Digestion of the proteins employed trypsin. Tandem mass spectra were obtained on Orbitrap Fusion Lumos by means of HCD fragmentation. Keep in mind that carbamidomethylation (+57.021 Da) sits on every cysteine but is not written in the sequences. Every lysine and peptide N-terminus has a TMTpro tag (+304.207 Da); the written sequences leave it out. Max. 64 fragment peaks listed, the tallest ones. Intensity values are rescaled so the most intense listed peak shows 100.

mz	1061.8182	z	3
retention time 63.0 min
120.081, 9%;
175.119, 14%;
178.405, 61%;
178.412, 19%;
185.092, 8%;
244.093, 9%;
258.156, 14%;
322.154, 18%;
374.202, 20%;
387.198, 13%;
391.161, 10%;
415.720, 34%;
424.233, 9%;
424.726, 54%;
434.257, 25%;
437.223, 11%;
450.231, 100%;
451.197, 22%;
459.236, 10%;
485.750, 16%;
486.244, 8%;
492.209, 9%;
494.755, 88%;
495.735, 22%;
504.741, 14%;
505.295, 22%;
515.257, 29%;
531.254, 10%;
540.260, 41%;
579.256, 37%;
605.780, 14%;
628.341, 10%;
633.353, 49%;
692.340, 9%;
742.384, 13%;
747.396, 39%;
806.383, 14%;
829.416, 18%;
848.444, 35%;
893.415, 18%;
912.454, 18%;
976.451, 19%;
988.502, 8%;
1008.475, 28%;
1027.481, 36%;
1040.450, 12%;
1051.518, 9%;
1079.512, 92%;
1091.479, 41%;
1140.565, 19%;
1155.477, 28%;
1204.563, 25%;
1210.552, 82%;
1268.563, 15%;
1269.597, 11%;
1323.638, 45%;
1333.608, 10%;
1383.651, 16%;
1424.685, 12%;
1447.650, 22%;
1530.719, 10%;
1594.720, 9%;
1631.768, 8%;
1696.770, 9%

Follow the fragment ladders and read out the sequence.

Precursor at m/z 1061.8182 and 3+, hence neutral mass 3182.433 Da.

Take water plus a proton (19.018) as the start and read the y series from the C-terminus:
y1 175.119: +156.101 = R
y2 322.154: +147.035 = M(+15.99)
y3 451.197: +129.043 = E
y4 579.256: +128.059 = Q
y5 692.340: +113.084 = L/I
y6 806.383: +114.043 = N
y7 893.415: +87.032 = S
y8 1040.450: +147.035 = M(+15.99)
y9 1155.477: +115.027 = D
y10 1268.563: +113.086 = L/I
From the last y ion up to MH+: 1914.88 = residues not identified by this step

Starting from a proton (1.007), the b series reads from the N-terminus:
b1 434.257: +433.250 = E with the terminal +304.21
b2 505.295: +71.038 = A
b3 633.353: +128.058 = Q
b4 747.396: +114.043 = N
b5 848.444: +101.048 = T
b6 1008.475: +160.031 = C(+57.02)
b7 1079.512: +71.037 = A
b8 1210.552: +131.040 = M
b9 1323.638: +113.086 = L/I
b10 1424.685: +101.047 = T

Between the cleavages of b 1424.685 and y 1268.563, by the precursor mass: 491.20 = residues not identified by this step

Partial sequence: EAQNTCAMLT{491.20}LDM[Oxidation]SNLQEM[Oxidation]R. Leu and Ile weigh the same, so both are written L.

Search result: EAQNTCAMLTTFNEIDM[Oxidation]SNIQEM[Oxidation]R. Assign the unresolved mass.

491.20 Da is TFNE, whose residues add up to 491.202.
Peptide mass: 3182.431 Da (calculated).

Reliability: 99%
Assigned peaks:
120.081: imm F
175.119: y1
244.093: int. NE
258.156: y2-CH4SO
322.154: y2
387.198: y3-CH4SO
391.161: int. FNE
434.257: b1
451.197: y3
492.209: int. TFNE
505.295: b2
515.257: y4-CH4SO
579.256: y4
628.341: y5-CH4SO
633.353: b3
692.340: y5
742.384: y6-CH4SO
747.396: b4
806.383: y6
829.416: y7-CH4SO
848.444: b5
893.415: y7
976.451: y8-CH4SO
1008.475: b6
1040.450: y8
1051.518: a7
1079.512: b7
1091.479: y9-CH4SO
1155.477: y9
1204.563: y10-CH4SO
1210.552: b8
1268.563: y10
1323.638: b9
1333.608: y11-CH4SO
1424.685: b10
1447.650: y12-CH4SO
1594.720: y13-CH4SO